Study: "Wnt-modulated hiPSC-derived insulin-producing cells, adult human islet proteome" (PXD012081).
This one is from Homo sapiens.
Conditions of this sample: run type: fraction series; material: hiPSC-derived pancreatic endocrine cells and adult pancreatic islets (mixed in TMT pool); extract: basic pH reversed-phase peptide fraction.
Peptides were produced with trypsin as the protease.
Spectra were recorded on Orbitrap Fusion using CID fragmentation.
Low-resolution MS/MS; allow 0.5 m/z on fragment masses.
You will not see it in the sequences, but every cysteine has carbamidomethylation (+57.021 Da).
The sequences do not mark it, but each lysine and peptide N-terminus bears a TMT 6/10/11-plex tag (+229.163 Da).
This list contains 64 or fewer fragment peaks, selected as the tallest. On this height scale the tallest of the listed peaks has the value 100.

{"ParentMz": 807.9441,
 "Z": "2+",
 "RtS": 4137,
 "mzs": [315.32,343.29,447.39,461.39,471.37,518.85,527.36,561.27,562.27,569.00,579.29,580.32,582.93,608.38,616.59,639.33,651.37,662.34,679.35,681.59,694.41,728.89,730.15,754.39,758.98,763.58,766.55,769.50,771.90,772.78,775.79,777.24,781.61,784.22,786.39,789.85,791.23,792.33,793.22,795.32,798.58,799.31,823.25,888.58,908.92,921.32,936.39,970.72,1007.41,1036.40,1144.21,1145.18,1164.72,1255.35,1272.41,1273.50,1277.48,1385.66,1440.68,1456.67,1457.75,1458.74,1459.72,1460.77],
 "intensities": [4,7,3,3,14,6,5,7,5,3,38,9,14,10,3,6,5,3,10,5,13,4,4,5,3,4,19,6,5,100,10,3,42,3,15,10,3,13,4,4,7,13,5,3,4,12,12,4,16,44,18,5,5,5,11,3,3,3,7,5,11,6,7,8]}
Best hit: LQHALEDQIYR
Confidence: 99%
Mods: only the fixed ones | Chemical formula: C69[13C]4H116N19[15N]O21 | Monoisotopic mass: 1613.8728 Da | Error: +0.5 ppm | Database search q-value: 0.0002 | Taxon: Homo sapiens | Stretches of unproven order: none
Assignments:
1036.40	b7
579.29	y4
1144.21	y9
1007.41	y8
582.93	b8²⁺
471.37	b2
792.33	b5
694.41	y5
936.39	y7
921.32	b6
1272.41	y10
608.38	b3
679.35	b4
561.27	y4-H2O
1440.68	b10
343.29	b1
651.37	a4
1164.72	b8
823.25	y6
1145.18	y9 M+1
793.22	b5 M+1
315.32	a1
1277.48	b9
1273.50	y10 M+1
662.34	b4-NH3